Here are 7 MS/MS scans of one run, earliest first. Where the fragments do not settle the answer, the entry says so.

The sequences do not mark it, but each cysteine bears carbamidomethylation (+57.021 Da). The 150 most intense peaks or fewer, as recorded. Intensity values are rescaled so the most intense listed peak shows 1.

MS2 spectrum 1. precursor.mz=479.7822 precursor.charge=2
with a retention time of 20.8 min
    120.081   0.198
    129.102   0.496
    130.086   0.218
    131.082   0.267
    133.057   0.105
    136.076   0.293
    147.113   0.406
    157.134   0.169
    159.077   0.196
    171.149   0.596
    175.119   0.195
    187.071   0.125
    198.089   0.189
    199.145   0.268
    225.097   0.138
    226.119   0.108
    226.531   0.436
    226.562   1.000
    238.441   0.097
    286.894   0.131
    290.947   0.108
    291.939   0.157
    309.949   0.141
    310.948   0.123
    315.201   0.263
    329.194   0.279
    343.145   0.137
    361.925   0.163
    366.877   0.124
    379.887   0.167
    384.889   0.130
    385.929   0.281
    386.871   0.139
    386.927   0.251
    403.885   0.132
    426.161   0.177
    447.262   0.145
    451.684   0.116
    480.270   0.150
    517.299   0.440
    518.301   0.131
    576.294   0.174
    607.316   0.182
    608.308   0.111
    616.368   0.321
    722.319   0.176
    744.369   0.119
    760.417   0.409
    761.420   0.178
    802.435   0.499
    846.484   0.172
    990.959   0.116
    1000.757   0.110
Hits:
1. VVALSSSPAK (probable)
Observed mass: 957.550 Da
Order not shown by the fragments: A3-L4, P8-A9
Annotated peaks: a2 (171.149) | y1-H2O (129.102) | y8 (760.417) | y1 (147.113) | b2 (199.145) | y3 (315.201) | y1-NH3 (130.086) | y8+i (761.420) | y6 (576.294)

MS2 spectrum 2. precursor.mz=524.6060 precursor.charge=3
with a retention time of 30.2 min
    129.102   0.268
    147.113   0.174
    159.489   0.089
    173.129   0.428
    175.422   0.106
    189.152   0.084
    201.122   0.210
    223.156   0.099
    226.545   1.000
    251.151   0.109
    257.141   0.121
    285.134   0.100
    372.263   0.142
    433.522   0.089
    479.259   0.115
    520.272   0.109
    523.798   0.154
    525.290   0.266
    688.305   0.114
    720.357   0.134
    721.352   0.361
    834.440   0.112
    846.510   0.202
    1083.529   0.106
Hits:
1. HLIDATSLSNTNSAK (probable)
Observed mass: 1570.796 Da
Order not shown by the fragments: H1-L2, I3-D4, A5-S7, S9-N10, T11-A14
Annotated peaks: y7 (721.352) | y1-H2O (129.102) | y2-NH3 (201.122) | y1 (147.113) | b7-H2O (720.357) | b4 (479.259) | y8 (834.440) | b2 (251.151) | y5 (520.272) | a2 (223.156)

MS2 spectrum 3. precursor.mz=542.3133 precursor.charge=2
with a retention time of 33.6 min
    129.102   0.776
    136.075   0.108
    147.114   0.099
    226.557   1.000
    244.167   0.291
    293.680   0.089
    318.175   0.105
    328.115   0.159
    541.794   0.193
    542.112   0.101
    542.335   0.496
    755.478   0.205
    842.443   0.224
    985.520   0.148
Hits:
1. KIYTFLNGK (probable)
Observed mass: 1082.612 Da
Order not shown by the fragments: K1-I2, Y3-L6, N7-G8
Annotated peaks: y1-H2O (129.102) | y7 (842.443) | immonium Y (136.075) | y3 (318.175) | y1 (147.114)

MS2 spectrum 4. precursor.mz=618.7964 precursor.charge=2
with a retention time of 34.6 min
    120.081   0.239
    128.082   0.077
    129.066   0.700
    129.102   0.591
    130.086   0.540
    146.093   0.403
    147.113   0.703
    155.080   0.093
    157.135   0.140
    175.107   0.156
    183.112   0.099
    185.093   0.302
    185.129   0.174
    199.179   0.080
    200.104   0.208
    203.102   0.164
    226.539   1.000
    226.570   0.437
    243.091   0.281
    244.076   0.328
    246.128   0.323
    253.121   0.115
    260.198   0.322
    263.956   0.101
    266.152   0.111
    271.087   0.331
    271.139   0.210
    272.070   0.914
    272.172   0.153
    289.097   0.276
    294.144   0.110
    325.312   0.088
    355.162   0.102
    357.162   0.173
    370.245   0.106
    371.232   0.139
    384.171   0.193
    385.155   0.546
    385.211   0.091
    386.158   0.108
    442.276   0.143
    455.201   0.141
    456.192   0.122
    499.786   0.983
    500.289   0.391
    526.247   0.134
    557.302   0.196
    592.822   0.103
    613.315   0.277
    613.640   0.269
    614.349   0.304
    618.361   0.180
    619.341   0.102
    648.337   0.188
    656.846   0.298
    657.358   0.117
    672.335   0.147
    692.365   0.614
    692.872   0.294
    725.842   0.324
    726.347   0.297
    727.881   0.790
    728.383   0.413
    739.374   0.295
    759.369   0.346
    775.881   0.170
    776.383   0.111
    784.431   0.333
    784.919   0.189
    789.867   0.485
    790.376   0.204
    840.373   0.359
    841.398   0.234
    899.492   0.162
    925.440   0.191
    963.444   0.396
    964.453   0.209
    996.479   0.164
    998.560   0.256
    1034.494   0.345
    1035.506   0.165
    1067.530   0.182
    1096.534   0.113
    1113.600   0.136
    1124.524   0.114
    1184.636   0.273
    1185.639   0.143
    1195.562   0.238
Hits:
1. TTAGFSDDAVPR (probable)
Observed mass: 1235.578 Da
Order not shown by the fragments: G4-F5, A9-V10, P11-R12
Annotated peaks: y9 (963.444) | y7 (759.369) | y10 (1034.494) | b2-H2O (185.093) | immonium F (120.081) | y9+i (964.453) | y5 (557.302) | y10+i (1035.506) | b2 (203.102) | a2 (175.107) | y2 (272.172) | y6 (672.335) | y4 (442.276)

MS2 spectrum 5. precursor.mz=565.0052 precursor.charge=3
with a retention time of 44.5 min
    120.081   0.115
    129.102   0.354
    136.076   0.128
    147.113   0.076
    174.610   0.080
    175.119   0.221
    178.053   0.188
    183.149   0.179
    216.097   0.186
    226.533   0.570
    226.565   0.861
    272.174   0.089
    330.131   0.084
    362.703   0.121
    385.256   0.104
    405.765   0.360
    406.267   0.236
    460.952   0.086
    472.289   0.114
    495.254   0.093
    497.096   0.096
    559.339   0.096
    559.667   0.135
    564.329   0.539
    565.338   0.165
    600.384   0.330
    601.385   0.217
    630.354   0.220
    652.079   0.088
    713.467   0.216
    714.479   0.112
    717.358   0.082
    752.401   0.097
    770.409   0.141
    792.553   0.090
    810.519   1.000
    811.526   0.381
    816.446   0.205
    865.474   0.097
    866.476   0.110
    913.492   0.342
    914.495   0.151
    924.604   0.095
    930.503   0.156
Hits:
1. QALKDDVLPLSKPLR (probable)
Observed mass: 1691.994 Da
Order not shown by the fragments: Q1-V7, S11-K12, P13-L14
Annotated peaks: y7 (810.519) | y7+i (811.526) | y7^2 (405.765) | y5 (600.384) | y7^2+i (406.267) | y1 (175.119) | y5+i (601.385) | y6 (713.467) | b7 (770.409) | y3 (385.256) | b7-H2O (752.401) | b8-H2O (865.474) | int. DDV (330.131)

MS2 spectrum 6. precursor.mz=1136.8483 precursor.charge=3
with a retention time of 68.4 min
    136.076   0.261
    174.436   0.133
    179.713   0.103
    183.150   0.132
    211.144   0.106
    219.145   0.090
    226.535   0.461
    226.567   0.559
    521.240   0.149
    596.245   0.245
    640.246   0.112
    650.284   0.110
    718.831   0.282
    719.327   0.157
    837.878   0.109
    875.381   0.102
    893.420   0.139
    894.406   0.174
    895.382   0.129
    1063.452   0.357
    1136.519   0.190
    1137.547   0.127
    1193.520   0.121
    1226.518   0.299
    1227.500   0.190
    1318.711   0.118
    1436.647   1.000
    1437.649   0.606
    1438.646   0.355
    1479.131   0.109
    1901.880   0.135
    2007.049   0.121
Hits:
1. TNHENPSINETSSYVDLAPLYGNNQEMQDK (probable)
Observed mass: 3407.523 Da
Order not shown by the fragments: T1-N5, P6-I8, N9-A18, P19-L20, G22-Q25, M27-K30
Annotated peaks: y12 (1436.647) | y12+i (1437.649) | y9 (1063.452) | y12+2i (1438.646) | y10 (1226.518) | y12^2 (718.831) | immonium Y (136.076) | b5 (596.245) | y12^2+i (719.327) | y4 (521.240) | b8 (893.420) | int. PL-CO (183.150) | y5 (650.284) | int. PL (211.144)

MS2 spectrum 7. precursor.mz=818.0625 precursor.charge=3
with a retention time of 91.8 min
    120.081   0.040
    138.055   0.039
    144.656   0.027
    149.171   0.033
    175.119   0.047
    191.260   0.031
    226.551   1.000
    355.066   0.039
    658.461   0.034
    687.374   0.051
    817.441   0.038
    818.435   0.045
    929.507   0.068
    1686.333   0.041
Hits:
1. AM[Oxidation]MPFSIVGSEEEVEIDGQLVR (unlikely)
2. AMM[Oxidation]PFSIVGSEEEVEIDGQLVR (unlikely)
Same sequence; the site is what is uncertain.
Observed mass: 2451.166 Da
Annotated peaks (first sequence): y8 (929.507) | y6 (687.374) | y1 (175.119) | immonium F (120.081)

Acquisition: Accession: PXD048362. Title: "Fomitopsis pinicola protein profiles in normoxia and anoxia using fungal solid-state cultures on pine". Species: Fomitopsis pinicola. The protease here was trypsin. MS used: Orbitrap Exploris 480.